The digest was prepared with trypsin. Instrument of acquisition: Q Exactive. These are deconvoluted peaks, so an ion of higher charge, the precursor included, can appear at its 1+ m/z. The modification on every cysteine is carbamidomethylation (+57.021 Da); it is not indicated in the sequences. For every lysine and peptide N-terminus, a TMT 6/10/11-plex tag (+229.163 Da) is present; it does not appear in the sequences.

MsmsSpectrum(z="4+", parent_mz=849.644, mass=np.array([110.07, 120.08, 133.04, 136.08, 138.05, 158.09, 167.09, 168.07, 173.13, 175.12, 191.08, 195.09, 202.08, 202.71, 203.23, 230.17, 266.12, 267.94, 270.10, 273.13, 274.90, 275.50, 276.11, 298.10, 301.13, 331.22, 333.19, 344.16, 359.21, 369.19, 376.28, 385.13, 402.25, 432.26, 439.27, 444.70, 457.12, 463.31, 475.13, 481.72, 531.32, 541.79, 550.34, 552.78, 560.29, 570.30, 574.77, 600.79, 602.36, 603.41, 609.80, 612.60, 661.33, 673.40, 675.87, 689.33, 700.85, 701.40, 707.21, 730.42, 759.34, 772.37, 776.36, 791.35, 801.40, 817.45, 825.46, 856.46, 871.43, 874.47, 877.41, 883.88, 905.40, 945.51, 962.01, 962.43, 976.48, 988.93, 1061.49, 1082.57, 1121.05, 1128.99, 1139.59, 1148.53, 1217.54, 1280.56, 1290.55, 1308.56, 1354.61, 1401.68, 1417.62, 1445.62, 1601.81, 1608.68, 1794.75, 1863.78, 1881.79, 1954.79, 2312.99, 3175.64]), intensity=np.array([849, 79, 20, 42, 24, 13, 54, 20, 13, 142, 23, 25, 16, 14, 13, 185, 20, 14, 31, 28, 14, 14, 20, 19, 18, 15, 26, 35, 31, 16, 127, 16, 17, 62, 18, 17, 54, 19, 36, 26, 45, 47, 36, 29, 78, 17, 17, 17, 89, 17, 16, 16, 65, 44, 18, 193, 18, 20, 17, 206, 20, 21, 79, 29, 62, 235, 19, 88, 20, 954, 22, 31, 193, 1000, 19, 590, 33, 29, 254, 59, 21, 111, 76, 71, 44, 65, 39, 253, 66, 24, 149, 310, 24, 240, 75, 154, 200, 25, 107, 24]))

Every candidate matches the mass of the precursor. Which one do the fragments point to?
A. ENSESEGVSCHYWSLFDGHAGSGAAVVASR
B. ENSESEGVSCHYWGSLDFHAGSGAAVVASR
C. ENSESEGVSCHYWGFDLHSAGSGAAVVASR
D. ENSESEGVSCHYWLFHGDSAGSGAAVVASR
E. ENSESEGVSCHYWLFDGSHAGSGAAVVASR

Answer: A
Ion types: b and y; matched: 31 for A, 26 for B, 24 for C, 24 for D and 26 for E.

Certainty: 99%
Fragment assignments: 175.12: y1 | 333.19: y3 | 432.26: y4 | 531.32: y5 | 602.36: y6 | 673.40: y7 | 730.42: y8 | 817.45: y9 | 874.47: y10 | 945.51: y11 | 1082.57: y12 | 541.79: y12²⁺ | 1139.59: y13 | 570.30: y13²⁺ | 1401.68: y15 | 1601.81: y17 | 801.40: y17²⁺ | 359.21: b1 | 560.29: b3 | 689.33: b4 | 776.36: b5 | 905.40: b6 | 962.43: b7 | 1061.49: b8 | 1148.53: b9 | 1308.56: b10 | 1445.62: b11 | 1608.68: b12 | 1794.75: b13 | 1881.79: b14 | 1128.99: b17²⁺ | 158.09: y1-NH3 | 856.46: y10-H2O | 759.34: b5-NH3 | 1290.55: b10-H2O | 1863.78: b14-H2O | 988.93: b15-H2O²⁺ | 331.22: a1 | 661.33: a4 | 877.41: a6 | 1280.56: a10 | 1417.62: a11 | 167.09: internal-GH-CO | 195.09: internal-GH | 202.08: internal-NS | 266.12: internal-GHA | 270.10: internal-CH-CO | 273.13: internal-HY-CO | 298.10: internal-CH | 301.13: internal-HY | 385.13: internal-SCH | 110.07: immonium H | 120.08: immonium F | 133.04: immonium C(cam) | 136.08: immonium Y | 230.17: tag ion